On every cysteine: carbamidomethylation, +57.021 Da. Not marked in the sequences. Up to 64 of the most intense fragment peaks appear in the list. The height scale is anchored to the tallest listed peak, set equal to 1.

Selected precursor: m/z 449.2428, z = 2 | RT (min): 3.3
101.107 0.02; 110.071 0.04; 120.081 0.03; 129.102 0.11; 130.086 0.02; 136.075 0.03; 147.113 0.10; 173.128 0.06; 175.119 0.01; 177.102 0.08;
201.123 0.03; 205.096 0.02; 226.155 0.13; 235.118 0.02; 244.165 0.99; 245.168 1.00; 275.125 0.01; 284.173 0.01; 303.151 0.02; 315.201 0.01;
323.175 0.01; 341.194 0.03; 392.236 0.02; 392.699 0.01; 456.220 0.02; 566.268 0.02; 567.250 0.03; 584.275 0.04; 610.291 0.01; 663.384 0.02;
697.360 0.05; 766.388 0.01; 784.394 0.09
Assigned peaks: 147.113 y1 +K; 284.173 y2 +H; 341.194 y3 +G; 456.220 y4 +D; 584.275 y5 +Q; 697.360 y6 +L; 784.394 y7 +S; 392.699 y7++; 201.123 b2 +LS; 129.102 y1-H2O; 130.086 y1-NH3; 566.268 y5-H2O; 567.250 y5-NH3; 766.388 y7-H2O; 173.128 a2; 101.107 imm K; 110.071 imm H
Sequences that fit:
#1 LSLQDGHK 0.99
Modifications: none; Precursor error: -0.6 ppm; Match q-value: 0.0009; Neutral mass: 896.471 Da; Order not shown by the fragments: none

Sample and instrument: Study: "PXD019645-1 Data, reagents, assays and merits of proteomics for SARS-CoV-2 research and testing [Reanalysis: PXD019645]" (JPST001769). The data also served to build spectral libraries for DIA and PRM assays of SARS-CoV-2 proteins. The peptides result from digestion with trypsin. Run on Orbitrap Fusion Lumos.